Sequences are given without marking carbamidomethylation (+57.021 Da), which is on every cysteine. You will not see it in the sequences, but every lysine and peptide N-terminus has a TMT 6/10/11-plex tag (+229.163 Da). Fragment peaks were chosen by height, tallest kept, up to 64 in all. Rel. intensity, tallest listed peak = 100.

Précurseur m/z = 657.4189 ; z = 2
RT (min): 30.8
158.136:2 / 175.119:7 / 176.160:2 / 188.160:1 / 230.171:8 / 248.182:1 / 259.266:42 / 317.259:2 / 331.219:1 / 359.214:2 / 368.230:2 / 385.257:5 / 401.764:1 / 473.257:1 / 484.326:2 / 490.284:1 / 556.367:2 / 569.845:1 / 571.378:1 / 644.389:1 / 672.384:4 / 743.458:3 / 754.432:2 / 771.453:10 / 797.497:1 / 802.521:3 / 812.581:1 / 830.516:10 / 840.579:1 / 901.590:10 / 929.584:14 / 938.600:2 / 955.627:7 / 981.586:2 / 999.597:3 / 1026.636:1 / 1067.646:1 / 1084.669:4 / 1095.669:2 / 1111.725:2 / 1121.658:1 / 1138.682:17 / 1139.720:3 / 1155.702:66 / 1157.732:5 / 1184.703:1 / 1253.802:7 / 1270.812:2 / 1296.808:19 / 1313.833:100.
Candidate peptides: {"ENKVPLR": 0.99}
Modifications: only the fixed ones
Molecular formula: C53[13C]8H106N14[15N]2O15
Bonds covered: 6 of 6
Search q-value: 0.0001
Protein's organism: Bacillus subtilis
Measured neutral mass: 1312.823 Da
Annotated peaks: 175.119 y1, 230.171 intact tag, 331.219 a1, 359.214 b1, 368.230 y3-NH3, 385.257 y3, 473.257 b2, 484.326 y4, 802.521 a3, 830.516 b3, 901.590 a4, 929.584 b4, 938.600 y6-NH3, 955.627 y6, 1026.636 b5, 1111.725 a6, 1139.720 b6, 1313.833 parent

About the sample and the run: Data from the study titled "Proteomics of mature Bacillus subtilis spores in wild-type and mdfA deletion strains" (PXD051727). Material from Bacillus subtilis PY79 was analysed. Recorded for this sample: strain: PY79; material: mature spores; extract: high pH reversed-phase peptide fraction; fraction: 5. The protein sample was treated with trypsin for digestion. These spectra were measured on Orbitrap Fusion.